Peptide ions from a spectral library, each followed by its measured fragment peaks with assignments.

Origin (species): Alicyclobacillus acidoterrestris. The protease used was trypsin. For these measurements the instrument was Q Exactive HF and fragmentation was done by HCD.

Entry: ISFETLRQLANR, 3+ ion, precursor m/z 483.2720
112.087 [114] immonium R-NH3
120.081 [854] immonium F
149.790 [103]
149.796 [183]
149.803 [337]
149.809 [388]
149.817 [675]
149.823 [298]
149.830 [201]
149.836 [145]
149.842 [107]
158.092 [107] y1-NH3
173.128 [1122] a2
173.478 [316]
175.119 [597] y1
201.123 [625] b2
207.113 [902] int SF-CO
235.107 [353] int SF
249.123 [276] int FE-CO
272.135 [145] y2-NH3
277.118 [167] int FE
321.130 [201]
360.199 [169] y3
379.225 [115] y6 2+
473.283 [222] y4
486.290 [1161] y8 2+
541.807 [189] y9-H2O 2+
550.811 [1324] y9 2+
601.343 [373] y5
607.827 [103]
615.835 [343] y10-NH3 2+
624.346 [4954] y10 2+
645.851 [196]
658.856 [699] y11-H2O 2+
659.355 [845] y11-NH3 2+
667.862 [10000] y11 2+
672.855 [150]
673.356 [180] b6-H2O
734.382 [135]
740.416 [410] y6-NH3
853.501 [311] y7-NH3
937.515 [105]
954.547 [469] y8-NH3
959.527 [165]
1046.565 [140]
1065.581 [105]
1074.571 [119]
1083.586 [306] y9-NH3
1160.602 [308]
1178.614 [112]
Est. probability: 0.99